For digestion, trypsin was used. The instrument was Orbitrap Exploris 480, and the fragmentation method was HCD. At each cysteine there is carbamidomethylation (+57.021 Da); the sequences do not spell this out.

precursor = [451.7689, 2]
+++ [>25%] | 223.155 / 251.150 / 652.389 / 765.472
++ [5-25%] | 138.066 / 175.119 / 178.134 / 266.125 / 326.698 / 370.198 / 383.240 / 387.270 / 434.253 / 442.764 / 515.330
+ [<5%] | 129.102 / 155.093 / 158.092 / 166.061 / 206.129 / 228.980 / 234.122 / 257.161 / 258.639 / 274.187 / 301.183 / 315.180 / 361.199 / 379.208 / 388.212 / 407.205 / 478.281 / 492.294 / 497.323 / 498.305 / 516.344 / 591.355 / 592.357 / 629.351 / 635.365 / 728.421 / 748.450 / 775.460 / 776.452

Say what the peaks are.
[(175.119, "y1"), (274.187, "y2"), (387.270, "y3"), (515.330, "y4"), (652.389, "y5"), (326.698, "y5(2+)"), (765.472, "y6"), (383.240, "y6(2+)"), (251.150, "b2"), (388.212, "b3"), (258.639, "b4(2+)"), (629.351, "b5"), (315.180, "b5(2+)"), (728.421, "b6"), (158.092, "y1-17"), (257.161, "y2-17"), (497.323, "y4-18"), (498.305, "y4-17"), (635.365, "y5-17"), (748.450, "y6-17"), (370.198, "b3-18"), (223.155, "a2"), (442.764, "precursor-18(2+)"), (266.125, "internal-HQ"), (379.208, "internal-LHQ"), (478.281, "internal-HQLV"), (492.294, "internal-LHQL")]

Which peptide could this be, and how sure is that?
HLHQLVR (almost certain)

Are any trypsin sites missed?
No, none.

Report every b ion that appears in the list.
b2, b3, b4, b5 and b6.

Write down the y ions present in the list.
y1, y2, y3, y4, y5 and y6.

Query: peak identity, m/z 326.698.
That peak, m/z 326.698, is y5(2+): the last 5 residues (HQLVR), charge 2+.